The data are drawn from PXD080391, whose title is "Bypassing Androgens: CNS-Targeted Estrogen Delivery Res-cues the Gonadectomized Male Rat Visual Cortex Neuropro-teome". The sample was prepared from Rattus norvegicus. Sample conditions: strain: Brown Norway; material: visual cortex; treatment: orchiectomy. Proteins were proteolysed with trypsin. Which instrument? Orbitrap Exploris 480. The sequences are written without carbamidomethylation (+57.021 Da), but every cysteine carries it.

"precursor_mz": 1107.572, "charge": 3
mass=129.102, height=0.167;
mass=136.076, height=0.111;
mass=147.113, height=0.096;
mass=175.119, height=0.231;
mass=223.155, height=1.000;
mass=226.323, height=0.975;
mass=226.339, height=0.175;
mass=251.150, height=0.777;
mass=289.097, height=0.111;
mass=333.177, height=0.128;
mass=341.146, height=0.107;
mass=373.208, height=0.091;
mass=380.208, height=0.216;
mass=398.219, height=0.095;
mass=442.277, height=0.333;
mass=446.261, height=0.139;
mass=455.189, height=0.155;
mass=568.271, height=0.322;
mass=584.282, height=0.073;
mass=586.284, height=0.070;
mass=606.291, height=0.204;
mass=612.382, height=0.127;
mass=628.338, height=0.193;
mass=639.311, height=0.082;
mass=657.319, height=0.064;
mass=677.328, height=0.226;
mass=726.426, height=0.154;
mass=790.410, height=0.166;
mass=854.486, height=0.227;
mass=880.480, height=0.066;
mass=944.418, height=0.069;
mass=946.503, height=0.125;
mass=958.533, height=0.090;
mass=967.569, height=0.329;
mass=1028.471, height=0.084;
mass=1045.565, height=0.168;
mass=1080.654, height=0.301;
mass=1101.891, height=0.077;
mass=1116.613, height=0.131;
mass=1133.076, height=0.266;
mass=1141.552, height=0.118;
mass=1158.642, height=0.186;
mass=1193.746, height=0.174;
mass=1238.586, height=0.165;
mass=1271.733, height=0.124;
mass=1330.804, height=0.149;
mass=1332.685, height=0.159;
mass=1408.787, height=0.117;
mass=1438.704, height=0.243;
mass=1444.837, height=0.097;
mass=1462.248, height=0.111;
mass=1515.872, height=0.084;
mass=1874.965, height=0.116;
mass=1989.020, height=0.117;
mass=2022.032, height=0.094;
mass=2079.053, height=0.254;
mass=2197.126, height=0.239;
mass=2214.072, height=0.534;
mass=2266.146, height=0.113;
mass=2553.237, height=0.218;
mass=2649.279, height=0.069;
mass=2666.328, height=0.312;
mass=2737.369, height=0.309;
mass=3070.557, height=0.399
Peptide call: HIFGESDELIGQKVNHALSEGLGVIACIGEK [90%]
Formula: C145H234N40O47S
Calculated monoisotopic mass: 3319.6871 Da
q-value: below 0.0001
Measured neutral mass: 3319.694 Da
Peak labels: 223.16: a2 | 251.15: b2 | 3070.56: y29 | 677.33: y6 | 380.21: b3-18 | 606.29: y5 | 129.10: y1-18 | 790.41: y7 | 1332.69: y13 | 446.26: y4 | 1116.61: y11 | 333.18: y3 | 946.50: y9 | 1141.55: b10 | 1989.02: b18 | 1462.25: y28^2 | 147.11: y1 | 398.22: b3 | 1028.47: b9 | 1101.89: p-17^3 | 584.28: b5
Further peaks fit a co-eluting peptide: ETGANLAICQWGFDDEANHLLLQNGLPAVR [z=3] - 175.12: y1 | 442.28: y4 | 586.28: b6 | 612.38: y6 | 657.32: b7 | 726.43: y7 | 854.49: y8 | 967.57: y9 | 1080.65: y10 | 1330.80: y12 | 1444.84: y13 | 1515.87: y14 | 1874.97: y17 | 2022.03: y18 | 2079.05: y19 | 2553.24: y22 | 2666.33: y23 | 2737.37: y24